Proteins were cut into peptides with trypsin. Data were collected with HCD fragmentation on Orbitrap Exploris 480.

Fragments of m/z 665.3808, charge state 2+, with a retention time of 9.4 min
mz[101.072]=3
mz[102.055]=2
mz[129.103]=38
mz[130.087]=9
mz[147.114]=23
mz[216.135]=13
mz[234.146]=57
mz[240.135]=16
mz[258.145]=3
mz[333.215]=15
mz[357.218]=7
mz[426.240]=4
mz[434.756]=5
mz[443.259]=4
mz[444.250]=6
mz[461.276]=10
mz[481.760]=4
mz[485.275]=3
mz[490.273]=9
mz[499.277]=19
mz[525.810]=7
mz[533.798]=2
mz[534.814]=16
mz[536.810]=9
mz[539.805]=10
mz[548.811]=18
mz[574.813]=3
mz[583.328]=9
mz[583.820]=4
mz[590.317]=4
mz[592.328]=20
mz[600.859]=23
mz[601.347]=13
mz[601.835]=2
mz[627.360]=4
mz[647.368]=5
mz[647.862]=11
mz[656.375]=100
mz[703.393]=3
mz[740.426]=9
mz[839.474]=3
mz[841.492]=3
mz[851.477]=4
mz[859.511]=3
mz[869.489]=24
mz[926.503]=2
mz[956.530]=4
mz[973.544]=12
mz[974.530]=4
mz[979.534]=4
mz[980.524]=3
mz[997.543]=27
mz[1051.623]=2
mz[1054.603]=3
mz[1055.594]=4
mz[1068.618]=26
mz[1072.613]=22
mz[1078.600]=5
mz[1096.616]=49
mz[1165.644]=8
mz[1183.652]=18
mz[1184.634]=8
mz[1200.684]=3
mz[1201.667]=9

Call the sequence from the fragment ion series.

In neutral form, the 2+ precursor at m/z 665.3808 has a mass of 1328.747 Da.

y ladder (C-terminus first), start = water + proton (19.018):
y1 147.114: +128.096 = K
y2 234.146: +87.032 = S
y3 333.215: +99.069 = V
y4 461.276: +128.061 = Q
y5 590.317: +129.041 = E
y6 703.393: +113.076 = L/I
y7 859.511: +156.118 = R
y8 973.544: +114.033 = N
y9 1072.613: +99.069 = V
From the final y ion to the full peptide (MH+): 257.14 = perhaps E + K, or R + T (order unknown)

b series from the N-terminal end, starting value H+ (1.007):
b2 258.145: +257.138 = perhaps E + K, or R + T (order unknown)
b3 357.218: +99.073 = V
b5 627.360: +270.142 = perhaps N + R (order unknown)
b7 869.489: +242.129 = perhaps E + L/I, or K + N (order unknown)
b8 997.543: +128.054 = Q
b9 1096.616: +99.073 = V
b10 1183.652: +87.036 = S
Delta mass, final b ion to full peptide (MH+ minus water): 128.09 = K

Sequence with mass gaps: [257.138 Da]VNRLEQVSK. Any L could be I.

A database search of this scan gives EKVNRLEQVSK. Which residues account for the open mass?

257.138 Da is EK, whose residues add up to 257.138.
Peptide mass: 1328.741 Da (calculated).

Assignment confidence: 0.99
Interpreted peaks: y1 = 147.114; y2 = 234.146; y3 = 333.215; y4 = 461.276; y5 = 590.317; y6 = 703.393; y7 = 859.511; y8 = 973.544; y9 = 1072.613; y9²⁺ = 536.810; y10²⁺ = 600.859; b2 = 258.145; b3 = 357.218; b5 = 627.360; b7 = 869.489; b8 = 997.543; b8²⁺ = 499.277; b9 = 1096.616; b9²⁺ = 548.811; b10 = 1183.652; b10²⁺ = 592.328; y1-H2O = 129.103; y1-NH3 = 130.087; y2-H2O = 216.135; y4-H2O = 443.259; y4-NH3 = 444.250; y7-H2O = 841.492; y8-NH3 = 956.530; y9-H2O = 1054.603; y9-NH3 = 1055.594; b2-H2O = 240.135; b7-H2O = 851.477; b7-H2O²⁺ = 426.240; b8-H2O = 979.534; b8-NH3 = 980.524; b8-H2O²⁺ = 490.273; b9-H2O = 1078.600; b9-H2O²⁺ = 539.805; b10-H2O = 1165.644; b10-H2O²⁺ = 583.328; b10-NH3²⁺ = 583.820; a1 = 102.055; a9 = 1068.618; prec-H2O²⁺ = 656.375; imm Q = 101.072